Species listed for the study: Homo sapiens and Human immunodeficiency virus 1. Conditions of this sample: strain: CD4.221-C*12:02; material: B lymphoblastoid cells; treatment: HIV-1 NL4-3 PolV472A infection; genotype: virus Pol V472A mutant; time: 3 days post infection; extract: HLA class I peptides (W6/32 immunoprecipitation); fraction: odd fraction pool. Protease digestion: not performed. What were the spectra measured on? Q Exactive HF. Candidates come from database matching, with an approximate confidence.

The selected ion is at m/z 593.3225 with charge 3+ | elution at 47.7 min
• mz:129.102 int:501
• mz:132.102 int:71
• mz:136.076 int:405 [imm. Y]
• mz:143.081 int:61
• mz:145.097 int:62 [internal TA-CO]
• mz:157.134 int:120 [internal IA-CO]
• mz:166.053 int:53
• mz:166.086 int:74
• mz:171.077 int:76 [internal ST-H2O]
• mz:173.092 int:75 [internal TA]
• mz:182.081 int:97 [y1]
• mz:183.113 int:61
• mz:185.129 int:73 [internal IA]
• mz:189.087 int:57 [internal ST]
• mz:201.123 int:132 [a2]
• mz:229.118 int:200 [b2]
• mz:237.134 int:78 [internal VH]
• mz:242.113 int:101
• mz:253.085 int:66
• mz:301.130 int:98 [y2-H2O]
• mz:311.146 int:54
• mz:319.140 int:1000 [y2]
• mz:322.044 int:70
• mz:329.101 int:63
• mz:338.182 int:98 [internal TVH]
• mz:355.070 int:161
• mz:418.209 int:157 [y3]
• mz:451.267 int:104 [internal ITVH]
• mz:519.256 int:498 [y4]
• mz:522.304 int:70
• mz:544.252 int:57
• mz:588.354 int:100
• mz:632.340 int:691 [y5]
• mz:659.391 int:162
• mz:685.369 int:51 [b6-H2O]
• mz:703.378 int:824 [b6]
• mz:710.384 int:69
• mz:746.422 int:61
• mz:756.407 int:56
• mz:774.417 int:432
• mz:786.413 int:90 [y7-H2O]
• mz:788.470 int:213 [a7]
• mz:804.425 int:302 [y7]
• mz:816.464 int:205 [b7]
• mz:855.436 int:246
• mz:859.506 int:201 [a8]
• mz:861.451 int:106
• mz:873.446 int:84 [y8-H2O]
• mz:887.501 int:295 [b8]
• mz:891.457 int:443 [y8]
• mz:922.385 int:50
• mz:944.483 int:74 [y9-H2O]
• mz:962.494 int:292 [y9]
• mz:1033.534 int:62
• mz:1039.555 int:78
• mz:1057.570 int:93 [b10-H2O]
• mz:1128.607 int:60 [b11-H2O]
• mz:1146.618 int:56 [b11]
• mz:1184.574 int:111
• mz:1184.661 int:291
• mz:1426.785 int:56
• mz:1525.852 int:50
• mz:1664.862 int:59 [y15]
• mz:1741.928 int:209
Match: IDKKSMIASTAITVHY (prob. 0.99)
Elemental formula: C79H132N20O24S
Share of listed intensity explained: 67%
Bonds covered: 11 of 15
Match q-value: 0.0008
Protein match: CD166 antigen (ALCAM, Q13740)
Protein positions: 316-331
Measured neutral mass: 1776.946 Da